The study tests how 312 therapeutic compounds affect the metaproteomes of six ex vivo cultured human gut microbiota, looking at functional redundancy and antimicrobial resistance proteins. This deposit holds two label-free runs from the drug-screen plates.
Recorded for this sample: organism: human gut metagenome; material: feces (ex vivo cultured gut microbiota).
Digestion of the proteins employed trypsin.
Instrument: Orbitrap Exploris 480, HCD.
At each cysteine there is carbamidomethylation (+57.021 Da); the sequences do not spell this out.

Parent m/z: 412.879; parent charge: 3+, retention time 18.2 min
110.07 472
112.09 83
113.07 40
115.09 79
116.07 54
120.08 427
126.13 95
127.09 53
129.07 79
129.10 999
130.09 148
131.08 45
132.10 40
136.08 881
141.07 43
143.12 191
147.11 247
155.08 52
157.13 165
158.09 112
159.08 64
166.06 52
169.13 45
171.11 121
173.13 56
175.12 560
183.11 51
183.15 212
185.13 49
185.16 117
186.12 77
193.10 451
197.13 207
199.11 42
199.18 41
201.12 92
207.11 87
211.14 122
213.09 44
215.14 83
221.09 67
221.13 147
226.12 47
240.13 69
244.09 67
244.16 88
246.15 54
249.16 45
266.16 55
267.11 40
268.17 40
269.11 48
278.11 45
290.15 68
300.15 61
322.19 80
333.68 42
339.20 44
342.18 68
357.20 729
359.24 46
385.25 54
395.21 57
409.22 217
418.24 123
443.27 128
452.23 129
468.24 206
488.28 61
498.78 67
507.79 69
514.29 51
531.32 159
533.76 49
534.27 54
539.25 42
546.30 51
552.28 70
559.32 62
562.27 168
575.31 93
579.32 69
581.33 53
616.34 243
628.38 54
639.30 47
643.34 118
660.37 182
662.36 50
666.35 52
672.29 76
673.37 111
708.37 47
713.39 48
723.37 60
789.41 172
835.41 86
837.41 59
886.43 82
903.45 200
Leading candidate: LGYNEELAEAK
Chance of being right: 90%
Formula: C54H85N13O20; Calculated mass: 1235.6034 Da; Share of listed intensity explained: 34%; Measured neutral mass: 1235.615 Da; Order taken from the database: A8-A10
Fragment annotation: 147.11 (y1), 418.24 (y4), 531.32 (y5), 266.16 (y5++), 660.37 (y6), 789.41 (y7), 395.21 (y7++), 903.45 (y8), 452.23 (y8++), 533.76 (y9++), 562.27 (y10++), 171.11 (b2), 129.10 (y1-H2O), 130.09 (y1-NH3), 201.12 (y2-NH3), 514.29 (y5-NH3), 643.34 (y6-NH3), 886.43 (y8-NH3), 143.12 (a2), 136.08 (imm Y), 534.27 (y9++ 13C)